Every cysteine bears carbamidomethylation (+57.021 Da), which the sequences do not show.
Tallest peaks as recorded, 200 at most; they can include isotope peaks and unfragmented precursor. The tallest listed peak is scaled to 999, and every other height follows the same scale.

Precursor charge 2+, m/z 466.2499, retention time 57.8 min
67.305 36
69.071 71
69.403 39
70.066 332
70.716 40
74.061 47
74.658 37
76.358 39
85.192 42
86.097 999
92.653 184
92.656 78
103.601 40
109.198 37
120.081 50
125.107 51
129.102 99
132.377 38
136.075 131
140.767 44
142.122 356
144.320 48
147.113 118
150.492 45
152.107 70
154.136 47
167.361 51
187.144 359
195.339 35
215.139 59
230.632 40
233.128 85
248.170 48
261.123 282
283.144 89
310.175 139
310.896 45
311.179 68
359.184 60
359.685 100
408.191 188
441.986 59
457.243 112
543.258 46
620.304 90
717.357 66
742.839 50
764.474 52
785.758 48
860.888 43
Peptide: ITPYFYK
Probability: 98%
Modified residues: none | Monoisotopic mass: 930.4851 Da | Precursor mass error: +0.2 ppm | Explained intensity: 62% | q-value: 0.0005 | Source protein: Glutathione S-transferase omega (GSTO1, A0A671WJM6) | Protein's organism: Sparus aurata
Interpreted peaks:
y1: 147.11
y2: 310.18
y3: 457.24
y4: 620.30
y5: 717.36
y5(2+): 359.18
b2: 215.14
y1-H2O: 129.10
a2: 187.14
PY-CO internal: 233.13
PY internal: 261.12
PYF internal: 408.19
imm P: 70.07
imm T: 74.06
imm L/I: 86.10
imm F: 120.08
imm Y: 136.08
y2 iso1: 311.18

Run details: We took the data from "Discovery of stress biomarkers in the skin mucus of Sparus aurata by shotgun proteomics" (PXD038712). Sampled organism(s): Sparus aurata. The sample: material: skin mucus; treatment: hypoxia. Proteins were digested with trypsin. MS/MS acquired on Q Exactive.